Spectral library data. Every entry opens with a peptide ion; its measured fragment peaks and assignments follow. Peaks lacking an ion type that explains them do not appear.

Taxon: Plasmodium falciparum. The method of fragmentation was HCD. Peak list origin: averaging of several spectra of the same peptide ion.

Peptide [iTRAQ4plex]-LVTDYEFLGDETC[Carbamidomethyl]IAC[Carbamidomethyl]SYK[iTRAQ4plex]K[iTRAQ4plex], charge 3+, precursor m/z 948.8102
133.043 16 immonium C(cam)
136.076 29 immonium Y
145.107 58 cleaved tag
173.056 9 internal GD
217.082 8 internal TD
230.197 18 a1
245.076 9 internal DE
251.102 9 internal SY
258.193 48 b1
279.097 8 internal DY
286.139 11 internal LGD
291.215 49 y1
293.113 20 internal YE
302.098 8 internal GDE
357.262 27 b2
380.145 8 internal TDY
408.140 10 internal DYE
440.299 15 b3-H2O
458.310 13 b3
487.272 11 y5++
509.187 9 internal TDYE
522.791 12 y6++
555.326 10 b4-H2O
563.412 38 y2
573.336 100 b4
708.406 9 a5
726.476 20 y3
736.400 26 b5
813.507 27 y4
865.442 69 b6
973.538 29 y5
1012.510 30 b7
1044.575 45 y6
1157.659 12 y7
1317.687 9 y8
Est. probability: 0.99